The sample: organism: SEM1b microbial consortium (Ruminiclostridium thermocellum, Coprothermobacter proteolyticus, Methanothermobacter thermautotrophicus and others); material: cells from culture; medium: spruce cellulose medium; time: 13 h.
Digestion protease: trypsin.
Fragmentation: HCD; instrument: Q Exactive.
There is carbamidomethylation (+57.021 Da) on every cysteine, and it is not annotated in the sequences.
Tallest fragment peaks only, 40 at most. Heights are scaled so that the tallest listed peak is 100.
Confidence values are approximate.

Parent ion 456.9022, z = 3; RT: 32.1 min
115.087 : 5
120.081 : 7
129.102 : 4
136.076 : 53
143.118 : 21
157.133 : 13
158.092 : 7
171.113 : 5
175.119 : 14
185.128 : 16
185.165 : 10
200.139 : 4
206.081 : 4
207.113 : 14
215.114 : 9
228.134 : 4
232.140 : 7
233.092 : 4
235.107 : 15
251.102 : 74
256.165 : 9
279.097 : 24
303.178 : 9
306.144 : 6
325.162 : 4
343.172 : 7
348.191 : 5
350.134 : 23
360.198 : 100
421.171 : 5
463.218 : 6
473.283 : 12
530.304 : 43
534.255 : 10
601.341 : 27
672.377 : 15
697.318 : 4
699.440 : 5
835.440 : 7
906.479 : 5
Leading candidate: DYALAYAAGIGAGR
ID confidence: 0.99
Calculated mass: 1367.6834 Da
Precursor mass error: +1.0 ppm
Cleavages seen: 12 of 13
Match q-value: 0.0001
Protein: Ketol-acid reductoisomerase (NADP(+)) (ilvC, A3DIE1)
Protein positions: 163-176
Organism: Acetivibrio thermocellus
Order not shown by the fragments: D1-Y2
Assigned peaks:
175.12 → y1
232.14 → y2
303.18 → y3
360.20 → y4
473.28 → y5
530.30 → y6
601.34 → y7
672.38 → y8
835.44 → y9
906.48 → y10
279.10 → b2
350.13 → b3
463.22 → b4
534.26 → b5
697.32 → b6
158.09 → y1-NH3
215.11 → y2-NH3
343.17 → y4-NH3
251.10 → a2
143.12 → int(GI-CO)
157.13 → int(AL-CO)
171.11 → int(GI)
185.13 → int(AL)
207.11 → int(YA-CO)
228.13 → int(GIG)
235.11 → int(YA)
256.17 → int(ALA)
306.14 → int(AYA)
348.19 → int(YAL)
136.08 → imm. Y